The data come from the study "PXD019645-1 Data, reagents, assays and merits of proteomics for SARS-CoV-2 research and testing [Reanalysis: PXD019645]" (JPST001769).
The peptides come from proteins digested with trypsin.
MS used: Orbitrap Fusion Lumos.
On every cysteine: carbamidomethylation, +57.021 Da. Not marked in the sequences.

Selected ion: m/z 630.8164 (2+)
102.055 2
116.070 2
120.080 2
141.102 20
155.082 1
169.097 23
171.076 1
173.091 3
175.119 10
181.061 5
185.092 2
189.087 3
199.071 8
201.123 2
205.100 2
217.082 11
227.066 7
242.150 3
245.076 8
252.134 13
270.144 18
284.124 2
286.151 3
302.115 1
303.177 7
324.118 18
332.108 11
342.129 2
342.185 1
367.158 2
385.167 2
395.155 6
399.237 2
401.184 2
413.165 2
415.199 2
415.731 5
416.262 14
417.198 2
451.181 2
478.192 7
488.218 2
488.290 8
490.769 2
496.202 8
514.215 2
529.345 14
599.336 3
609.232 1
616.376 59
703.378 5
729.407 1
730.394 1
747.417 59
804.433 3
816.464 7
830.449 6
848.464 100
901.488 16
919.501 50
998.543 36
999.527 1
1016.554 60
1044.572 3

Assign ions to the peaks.
175.12,y1+
303.18,y2+
416.26,y3+
529.35,y4+
616.38,y5+
747.42,y6+
848.46,y7+
919.50,y8+
1016.55,y9+
245.08,b2+
342.13,b3+
413.17,b4+
514.22,b5+
286.15,y2-NH3+
399.24,y3-NH3+
729.41,y6-H2O+
730.39,y6-NH3+
830.45,y7-H2O+
415.73,y7-H2O++
901.49,y8-H2O+
998.54,y9-H2O+
999.53,y9-NH3+
227.07,b2-H2O+
324.12,b3-H2O+
395.16,b4-H2O+
496.20,b5-H2O+
102.06,a1+
217.08,a2+
141.10,internal PA-CO
155.08,internal AT-H2O
169.10,internal PA
173.09,internal AT
201.12,internal SL
242.15,internal LQ
252.13,internal PAT-H2O
270.14,internal PAT
284.12,internal DPA
401.18,internal PATM
488.22,internal PATMS

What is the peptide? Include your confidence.
#1 EDPATMSLLQR, 0.99